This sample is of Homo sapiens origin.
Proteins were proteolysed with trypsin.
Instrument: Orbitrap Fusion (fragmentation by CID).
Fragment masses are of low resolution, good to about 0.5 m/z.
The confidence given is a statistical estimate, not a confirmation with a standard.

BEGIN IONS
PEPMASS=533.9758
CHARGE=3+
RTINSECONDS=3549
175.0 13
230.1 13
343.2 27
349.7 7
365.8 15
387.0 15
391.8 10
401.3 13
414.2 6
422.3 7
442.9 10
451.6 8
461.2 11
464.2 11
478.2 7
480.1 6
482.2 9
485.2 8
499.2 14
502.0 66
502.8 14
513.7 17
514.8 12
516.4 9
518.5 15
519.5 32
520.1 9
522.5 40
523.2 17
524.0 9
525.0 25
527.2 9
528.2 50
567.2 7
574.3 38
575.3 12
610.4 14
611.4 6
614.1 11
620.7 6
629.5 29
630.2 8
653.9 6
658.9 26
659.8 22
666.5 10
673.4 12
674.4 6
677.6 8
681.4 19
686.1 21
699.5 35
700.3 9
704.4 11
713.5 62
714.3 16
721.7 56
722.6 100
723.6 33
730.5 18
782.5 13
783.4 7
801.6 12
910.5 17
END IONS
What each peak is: 175.0 y1, 343.2 y3, 349.7 y6++, 401.3 b7++, 442.9 b8-H2O++, 461.2 b3, 464.2 y9++, 478.2 b9-H2O++, 499.2 y4, 513.7 y10++, 528.2 precursor-H2O+++, 574.3 b4, 575.3 b4 iso1, 610.4 y5-NH3, 611.4 y5-NH3 iso1, 614.1 y12++, 629.5 b11++, 673.4 b5, 674.4 b5 iso1, 681.4 y6-NH3, 713.5 b13++, 730.5 b6, 801.6 b7
Match: (+229.16)-GSSLVGATAQRPAR
ID confidence: 0.99
Molecular formula: C64[13C]4H119N22[15N]O21 | Theoretical neutral mass: 1598.9055 Da | Matched intensity: 35% | Bond coverage: 10 of 13 | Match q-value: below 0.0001 | Protein match: Ankyrin repeat domain-containing protein SOWAHC (SOWAHC, Q53LP3) | Residues: 189-202 | Organism: Homo sapiens | Observed mass: 1598.906 Da